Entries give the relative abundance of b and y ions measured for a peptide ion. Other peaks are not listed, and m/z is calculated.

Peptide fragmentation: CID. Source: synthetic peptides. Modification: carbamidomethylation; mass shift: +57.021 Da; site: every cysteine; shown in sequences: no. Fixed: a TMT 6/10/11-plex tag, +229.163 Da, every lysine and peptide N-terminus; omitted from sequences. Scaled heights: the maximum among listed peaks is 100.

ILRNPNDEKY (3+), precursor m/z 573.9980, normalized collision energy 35
306.723;13 = b3++|343.254;6 = b1|363.745;13 = b4++|412.271;1 = b5++|456.338;9 = b2|
469.293;58 = b6++|497.756;6 = y6++|526.806;100 = b7++|539.339;15 = y2|554.777;3 = y7++|
591.327;6 = b8++|612.439;2 = b3|632.828;1 = y8++|668.382;54 = y3|689.370;13 = y9++|
726.482;1 = b4|769.956;1 = b9++|783.409;38 = y4|823.535;2 = b5|897.452;4 = y5|
994.504;8 = y6|1052.605;3 = b7|1108.547;2 = y7

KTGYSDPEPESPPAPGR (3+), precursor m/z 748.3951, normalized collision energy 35
329.193;1 = y3|454.784;4 = b4++|497.283;2 = y5|498.300;4 = b5++|555.813;100 = b6++|
594.336;7 = y6|604.340;1 = b7++|668.861;23 = b8++|681.368;8 = y7|717.387;3 = b9++|
781.909;5 = b10++|825.425;4 = b11++|907.463;14 = y9|908.561;7 = b4|957.996;2 = b14++|
1036.506;1 = y10|1110.620;4 = b6|1133.559;35 = y11|1336.715;3 = b8

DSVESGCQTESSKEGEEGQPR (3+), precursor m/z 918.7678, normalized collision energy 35
272.172;4 = y2|345.197;26 = b1|400.230;1 = y3|432.229;12 = b2|457.252;51 = y4|
531.298;24 = b3|586.294;43 = y5|629.833;12 = y9++|660.340;49 = b4|673.349;13 = y10++|
715.337;4 = y6|716.865;77 = y11++|747.372;13 = b5|772.358;64 = y7|781.386;13 = y12++|
804.394;12 = b6|831.910;13 = y13++|895.940;11 = y14++|901.401;27 = y8|927.451;10 = b13++|
964.424;16 = b7|975.955;4 = y15++|991.972;80 = b14++|1004.466;20 = y16++|1020.483;12 = b15++|
1047.982;43 = y17++|1085.005;79 = b16++|1092.483;11 = b8|1112.503;41 = y18++|1149.526;100 = b17++|
1162.037;15 = y19++|1178.036;18 = b18++|1193.531;8 = b9|1205.553;57 = y20++|1242.066;38 = b19++|
1258.659;10 = y9|1290.592;50 = b20++|1322.573;23 = b10|1345.691;9 = y10|1409.605;7 = b11|
1432.723;12 = y11|1496.637;4 = b12|1561.766;3 = y12|1662.813;4 = y13

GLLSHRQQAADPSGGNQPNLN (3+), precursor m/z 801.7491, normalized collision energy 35
457.241;8 = y4|511.309;1 = b7++|575.338;4 = b8++|585.299;1 = y5|610.857;3 = b9++|
646.375;11 = b10++|699.342;1 = y6|703.889;100 = b11++|737.451;7 = b5|752.415;10 = b12++|
756.363;2 = y7|824.442;2 = b14++|852.953;3 = b15++|909.974;10 = b16++|974.003;67 = b17++|
997.470;18 = y10|1079.551;3 = b19++|1112.497;2 = y11|1136.093;2 = b20++|1406.770;4 = b11

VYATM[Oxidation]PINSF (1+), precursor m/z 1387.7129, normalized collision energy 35
492.302;22 = b2|563.339;36 = b3|577.298;17 = y5|664.387;56 = b4|724.333;3 = y6|
811.422;100 = b5|825.381;2 = y7|896.418;2 = y8|908.475;3 = b6|1021.559;44 = b7|
1059.482;16 = y9|1135.602;43 = b8|1222.634;44 = b9

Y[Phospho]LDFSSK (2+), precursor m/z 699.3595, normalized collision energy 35
376.276;100 = y1|463.308;58 = y2|473.200;62 = b1|550.340;55 = y3|586.284;70 = b2|
701.311;12 = b3|812.435;47 = y5|848.379;36 = b4|925.519;33 = y6|935.411;19 = b5|
1022.443;20 = b6

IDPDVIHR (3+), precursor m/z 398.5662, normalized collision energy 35
156.593;2 = y2++|175.119;4 = y1|213.135;13 = y3++|262.669;17 = y4++|312.178;25 = y2|
368.709;100 = y6++|425.262;33 = y3|426.222;7 = y7++|458.281;76 = b2|510.290;3 = b7++|
524.330;11 = y4|555.334;3 = b3|639.357;2 = y5|670.361;31 = b4|769.429;11 = b5|
882.513;2 = b6

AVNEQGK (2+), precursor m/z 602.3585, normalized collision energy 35
301.207;68 = b1|345.703;100 = y4++|376.276;45 = y1|400.276;40 = b2|402.724;1 = y5++|
433.297;47 = y2|514.319;26 = b3|561.356;56 = y3|643.361;66 = b4|690.398;27 = y4|
771.420;26 = b5|804.441;78 = y5|828.441;20 = b6|903.510;71 = y6

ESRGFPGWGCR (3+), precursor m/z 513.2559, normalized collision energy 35
175.119;13 = y1|301.677;25 = b3++|318.140;6 = y5++|330.187;19 = b4++|335.150;2 = y2|
359.213;35 = b1|366.666;49 = y6++|392.171;25 = y3|403.722;30 = b5++|440.200;5 = y7++|
446.245;10 = b2|452.248;8 = b6++|468.711;16 = y8++|480.759;27 = b7++|573.798;25 = b8++|
578.250;21 = y4|590.277;100 = y10++|602.346;59 = b3|635.272;35 = y5|659.367;6 = b4|
682.324;36 = b10++|732.325;60 = y6|806.436;5 = b5|879.393;8 = y7|936.414;13 = y8

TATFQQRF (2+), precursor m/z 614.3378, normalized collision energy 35
322.187;8 = y2|331.218;31 = b1|363.190;2 = y5++|402.255;26 = b2|413.714;1 = y6++|
449.233;5 = y7++|450.246;13 = y3|503.303;60 = b3|531.798;100 = b7++|578.305;16 = y4|
650.371;48 = b4|725.373;19 = y5|778.430;78 = b5|826.421;31 = y6|897.458;58 = y7|
906.488;37 = b6